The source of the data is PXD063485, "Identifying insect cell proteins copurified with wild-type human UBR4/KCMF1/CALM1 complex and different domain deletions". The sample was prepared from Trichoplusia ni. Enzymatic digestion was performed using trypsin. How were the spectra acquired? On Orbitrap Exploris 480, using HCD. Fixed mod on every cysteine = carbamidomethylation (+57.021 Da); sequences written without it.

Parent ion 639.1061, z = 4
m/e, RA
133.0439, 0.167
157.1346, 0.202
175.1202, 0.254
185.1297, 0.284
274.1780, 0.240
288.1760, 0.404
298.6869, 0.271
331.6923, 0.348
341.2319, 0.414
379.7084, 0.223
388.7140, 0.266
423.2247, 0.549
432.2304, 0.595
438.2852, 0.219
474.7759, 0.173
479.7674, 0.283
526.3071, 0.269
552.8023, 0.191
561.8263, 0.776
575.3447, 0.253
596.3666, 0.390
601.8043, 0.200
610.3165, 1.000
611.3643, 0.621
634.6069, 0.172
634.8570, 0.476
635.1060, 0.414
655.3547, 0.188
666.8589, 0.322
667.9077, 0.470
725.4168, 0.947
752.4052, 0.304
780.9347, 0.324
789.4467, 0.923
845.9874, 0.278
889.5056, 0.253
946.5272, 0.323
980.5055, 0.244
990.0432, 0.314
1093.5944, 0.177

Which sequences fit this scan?
RALPHSNSLQDLVAALAAEPAPRR - 0.99

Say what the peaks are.
610.3165 → b11^2
725.4168 → y6
789.4467 → y15^2
561.8263 → y11^2
611.3643 → y12^2
432.2304 → b8^2
423.2247 → b8-H2O^2
634.8570 → parent-NH3^4
667.9077 → y13^2
341.2319 → b3
635.1060 → parent-NH3^4 isotope
288.1760 → b5^2
596.3666 → y5
331.6923 → b6^2
780.9347 → y15-NH3^2
946.5272 → y18^2
666.8589 → b12^2
990.0432 → y19^2
185.1297 → int(AL)
479.7674 → b9-H2O^2
845.9874 → y16^2
298.6869 → y5^2
526.3071 → y10^2
388.7140 → b7^2
175.1202 → y1
889.5056 → y17^2
575.3447 → b5
379.7084 → b7-H2O^2
438.2852 → b4
157.1346 → int(AL-CO)
601.8043 → b11-NH3^2
552.8023 → b10^2
634.6069 → parent-H2O^4

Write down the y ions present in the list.
y1, y5, y6, y10, y11, y12, y13, y15, y16, y17, y18 and y19.